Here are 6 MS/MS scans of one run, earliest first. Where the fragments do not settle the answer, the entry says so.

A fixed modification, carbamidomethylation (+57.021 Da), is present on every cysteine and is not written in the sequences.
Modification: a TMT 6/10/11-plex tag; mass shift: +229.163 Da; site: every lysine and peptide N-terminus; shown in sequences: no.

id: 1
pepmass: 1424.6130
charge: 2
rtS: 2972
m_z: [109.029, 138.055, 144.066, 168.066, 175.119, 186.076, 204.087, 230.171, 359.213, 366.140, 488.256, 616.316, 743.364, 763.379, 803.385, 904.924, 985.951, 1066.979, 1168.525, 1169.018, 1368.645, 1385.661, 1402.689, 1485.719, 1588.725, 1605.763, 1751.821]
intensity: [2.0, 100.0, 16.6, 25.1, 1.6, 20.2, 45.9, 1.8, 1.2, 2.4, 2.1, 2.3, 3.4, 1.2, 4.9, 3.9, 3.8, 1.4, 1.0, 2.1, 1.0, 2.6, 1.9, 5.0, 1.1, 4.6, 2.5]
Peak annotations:
138.055,ox HexNAc fragment
144.066,ox HexNAc fragment
168.066,ox HexNAc-2H2O
175.119,y1
186.076,ox HexNAc-H2O
204.087,ox HexNAc
230.171,cleaved tag
359.213,b1
366.140,ox HexHexNAc
488.256,b2
616.316,b3
763.379,b4
803.385,Y1++
904.924,Y2++
985.951,Y3++
1066.979,Y4++
1402.689,Y0
1605.763,Y1
1751.821,Y1+Fuc
Leading candidate: EEQFN[Glycan:HexNAc4Hex3Fuc1]STYR isolated at M+1
Assignment confidence: probable, 90%
Share of listed intensity explained: 93%; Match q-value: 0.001; Measured neutral mass: 2847.211 Da (M+1 peak); Order not shown by the fragments: N5-Y8

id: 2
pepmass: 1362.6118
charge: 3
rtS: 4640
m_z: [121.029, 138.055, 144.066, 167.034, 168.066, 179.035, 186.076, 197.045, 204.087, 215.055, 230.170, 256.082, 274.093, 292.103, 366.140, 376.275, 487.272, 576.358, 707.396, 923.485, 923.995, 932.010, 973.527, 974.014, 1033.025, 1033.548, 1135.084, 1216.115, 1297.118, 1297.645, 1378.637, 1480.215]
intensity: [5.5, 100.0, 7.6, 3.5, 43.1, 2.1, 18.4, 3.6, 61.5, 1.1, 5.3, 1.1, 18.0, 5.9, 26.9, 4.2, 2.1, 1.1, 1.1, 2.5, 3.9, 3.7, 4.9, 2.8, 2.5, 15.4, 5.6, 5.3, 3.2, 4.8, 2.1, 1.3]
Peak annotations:
138.055,ox HexNAc fragment
144.066,ox HexNAc fragment
168.066,ox HexNAc-2H2O
186.076,ox HexNAc-H2O
204.087,ox HexNAc
230.170,cleaved tag
366.140,ox HexHexNAc
376.275,y1
487.272,b2
576.358,y3
707.396,y4
932.010,Y0++
1033.548,Y1++
1135.084,Y2++
1216.115,Y3++
1297.118,Y4++
Leading candidate: QELNNSLQMAEK with an N-glycan of about 2223 Da, composition not settled
Assignment confidence: probable, 90%
Measured neutral mass: 4084.814 Da

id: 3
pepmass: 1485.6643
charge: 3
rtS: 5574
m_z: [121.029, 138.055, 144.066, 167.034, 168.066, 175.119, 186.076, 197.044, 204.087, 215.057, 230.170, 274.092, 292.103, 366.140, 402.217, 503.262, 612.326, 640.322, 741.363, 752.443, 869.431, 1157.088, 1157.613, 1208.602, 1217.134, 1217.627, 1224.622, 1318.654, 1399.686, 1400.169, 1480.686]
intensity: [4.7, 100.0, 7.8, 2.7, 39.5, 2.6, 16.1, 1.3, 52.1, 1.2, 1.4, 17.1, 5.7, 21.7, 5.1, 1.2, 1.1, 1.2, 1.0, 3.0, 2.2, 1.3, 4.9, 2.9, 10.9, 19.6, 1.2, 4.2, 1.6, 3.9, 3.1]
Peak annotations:
138.055,ox HexNAc fragment
144.066,ox HexNAc fragment
168.066,ox HexNAc-2H2O
175.119,y1
186.076,ox HexNAc-H2O
204.087,ox HexNAc
230.170,cleaved tag
366.140,ox HexHexNAc
402.217,b2
503.262,b3
612.326,a4
640.322,b4
741.363,b5
869.431,b6
1217.134,Y1++
1217.627,Y1++ M+1
1224.622,b9
1318.654,Y2++
1399.686,Y3++
Leading candidate: GDTHTQILEGLGFNLTER with an N-glycan of about 2223 Da, composition not settled, taking the precursor as the M+2 isotope peak
Assignment confidence: probable, 90%
Measured neutral mass: 4453.971 Da

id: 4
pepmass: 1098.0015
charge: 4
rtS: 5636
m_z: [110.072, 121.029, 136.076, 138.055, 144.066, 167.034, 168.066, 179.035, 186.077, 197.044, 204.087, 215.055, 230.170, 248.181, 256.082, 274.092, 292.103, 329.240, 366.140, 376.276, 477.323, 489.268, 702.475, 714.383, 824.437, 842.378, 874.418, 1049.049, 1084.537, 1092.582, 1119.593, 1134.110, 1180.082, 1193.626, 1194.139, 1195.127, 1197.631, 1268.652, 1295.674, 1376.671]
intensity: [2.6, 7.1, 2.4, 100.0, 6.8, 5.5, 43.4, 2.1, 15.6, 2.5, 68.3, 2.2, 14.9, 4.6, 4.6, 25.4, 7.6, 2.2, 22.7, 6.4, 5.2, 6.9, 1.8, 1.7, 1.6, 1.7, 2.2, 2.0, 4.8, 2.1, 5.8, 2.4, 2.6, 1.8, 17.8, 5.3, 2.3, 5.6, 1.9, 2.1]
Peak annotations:
138.055,ox HexNAc fragment
144.066,ox HexNAc fragment
168.066,ox HexNAc-2H2O
186.077,ox HexNAc-H2O
204.087,ox HexNAc
230.170,cleaved tag
274.092,ox NeuAc-H2O
292.103,ox NeuAc
329.240,b1
366.140,ox HexHexNAc
376.276,y1
477.323,y2
489.268,b2
714.383,b4
874.418,b5
1084.537,b7
1092.582,Y0++
1194.139,Y1++
1197.631,b8
1268.652,b9
1295.674,Y2++
Leading candidate: VCPQCPLLAPLN[Glycan:HexNAc4Hex5NeuAc2]DTK
Assignment confidence: probable, 90%
Share of listed intensity explained: 86%; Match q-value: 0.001; Protein match: Alpha-2-HS-glycoprotein (AHSG, A0ABI7YYG7); Position in protein: 145-159; Measured neutral mass: 4387.977 Da; Order not shown by the fragments: P3-Q4, P6-L7, P10-D13

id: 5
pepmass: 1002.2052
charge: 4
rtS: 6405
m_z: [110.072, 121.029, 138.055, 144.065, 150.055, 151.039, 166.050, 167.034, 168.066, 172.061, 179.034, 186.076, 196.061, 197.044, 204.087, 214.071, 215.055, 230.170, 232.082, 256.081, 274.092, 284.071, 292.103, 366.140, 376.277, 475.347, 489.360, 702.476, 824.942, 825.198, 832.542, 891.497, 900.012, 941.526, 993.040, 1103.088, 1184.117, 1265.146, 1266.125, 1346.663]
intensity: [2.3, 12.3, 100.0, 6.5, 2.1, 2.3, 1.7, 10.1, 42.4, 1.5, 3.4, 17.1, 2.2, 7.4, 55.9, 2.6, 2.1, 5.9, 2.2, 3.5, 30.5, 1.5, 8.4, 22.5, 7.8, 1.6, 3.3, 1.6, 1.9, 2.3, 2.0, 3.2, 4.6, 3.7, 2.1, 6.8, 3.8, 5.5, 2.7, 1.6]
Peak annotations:
138.055,ox HexNAc fragment
144.065,ox HexNAc fragment
168.066,ox HexNAc-2H2O
186.076,ox HexNAc-H2O
204.087,ox HexNAc
230.170,cleaved tag
274.092,ox NeuAc-H2O
292.103,ox NeuAc
366.140,ox HexHexNAc
376.277,y1
489.360,y2
832.542,y5
900.012,Y0++
1103.088,Y2++
1184.117,Y3++
1265.146,Y4++
Leading candidate: NTNFN[Glycan:HexNAc4Hex5NeuAc2]FTELLK isolated at M+2
Assignment confidence: probable, 90%
Share of listed intensity explained: 81%; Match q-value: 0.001; Measured neutral mass: 4004.792 Da (M+2 peak); Order not shown by the fragments: N1-F6, T7-L9

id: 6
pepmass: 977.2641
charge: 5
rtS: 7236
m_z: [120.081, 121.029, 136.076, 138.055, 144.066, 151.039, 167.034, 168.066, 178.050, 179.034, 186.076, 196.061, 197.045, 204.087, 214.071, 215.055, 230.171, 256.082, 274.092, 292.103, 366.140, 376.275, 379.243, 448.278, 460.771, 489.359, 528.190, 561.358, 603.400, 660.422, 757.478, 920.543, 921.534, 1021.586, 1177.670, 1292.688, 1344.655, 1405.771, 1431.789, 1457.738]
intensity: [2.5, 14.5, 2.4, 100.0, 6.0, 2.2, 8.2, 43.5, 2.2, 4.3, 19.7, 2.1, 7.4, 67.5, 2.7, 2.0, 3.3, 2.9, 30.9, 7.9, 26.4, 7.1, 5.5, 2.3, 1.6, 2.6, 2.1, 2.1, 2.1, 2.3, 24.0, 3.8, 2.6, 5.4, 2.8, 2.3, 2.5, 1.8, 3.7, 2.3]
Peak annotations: none made
Leading candidate: none found
Measured neutral mass: 4881.284 Da

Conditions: Organism(s): Felis catus. The study looks for serum protein biomarkers of feline primary cardiomyopathy with congestive heart failure. Serum from cats with cardiomyopathy and congestive heart failure, cats with asymptomatic cardiomyopathy and healthy cats was compared by TMT-based quantitative proteomics. Each run is a TMT sixplex pool of five samples plus a pooled internal standard. The sample: material: serum. Protease for the digest: trypsin. Note that the instrument was Q Exactive.